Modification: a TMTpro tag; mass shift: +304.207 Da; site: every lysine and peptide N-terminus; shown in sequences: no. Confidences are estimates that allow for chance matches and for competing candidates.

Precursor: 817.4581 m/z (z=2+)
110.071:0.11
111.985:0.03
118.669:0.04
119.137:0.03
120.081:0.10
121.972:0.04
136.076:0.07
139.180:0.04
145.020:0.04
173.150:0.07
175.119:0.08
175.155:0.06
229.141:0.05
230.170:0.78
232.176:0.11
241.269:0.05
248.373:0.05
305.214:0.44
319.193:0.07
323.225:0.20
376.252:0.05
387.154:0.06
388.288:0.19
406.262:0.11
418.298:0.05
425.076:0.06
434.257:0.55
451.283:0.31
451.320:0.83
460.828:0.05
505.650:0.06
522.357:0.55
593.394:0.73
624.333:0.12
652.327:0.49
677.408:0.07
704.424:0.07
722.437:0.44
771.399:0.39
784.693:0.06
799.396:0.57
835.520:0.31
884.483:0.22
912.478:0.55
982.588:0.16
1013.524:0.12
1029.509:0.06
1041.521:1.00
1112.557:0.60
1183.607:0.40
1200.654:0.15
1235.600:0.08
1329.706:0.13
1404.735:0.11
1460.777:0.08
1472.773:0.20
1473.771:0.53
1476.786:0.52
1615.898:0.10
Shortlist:
* EW[Dioxidation]FLEAAK (fairly confident)
Modifications: dioxidation on W2 | Calculated mass: 1632.9009 Da | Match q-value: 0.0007 | Neutral mass: 1632.902 Da | Residues whose order the peaks leave open: none
Assignments:
451.320	y1
522.357	y2
593.394	y3
722.437	y4
835.520	y5
982.588	y6
1200.654	y7
434.257	b1
652.327	b2
799.396	b3
912.478	b4
1041.521	b5
1112.557	b6
704.424	y4-H2O
406.262	a1
624.333	a2
771.399	a3
884.483	a4
1013.524	a5
120.081	immonium F
305.214	intact tag

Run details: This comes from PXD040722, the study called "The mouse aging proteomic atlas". Sample source (organism): Mus musculus. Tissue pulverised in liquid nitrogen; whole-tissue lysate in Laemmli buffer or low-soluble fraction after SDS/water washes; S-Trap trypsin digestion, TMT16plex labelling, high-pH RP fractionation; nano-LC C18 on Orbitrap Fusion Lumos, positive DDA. Conditions of this sample: strain: C57BL/6J; genotype: wild type; mixed in run: ages 6, 15, 24 and 30 months. Digest: trypsin. The data come from Orbitrap Fusion Lumos.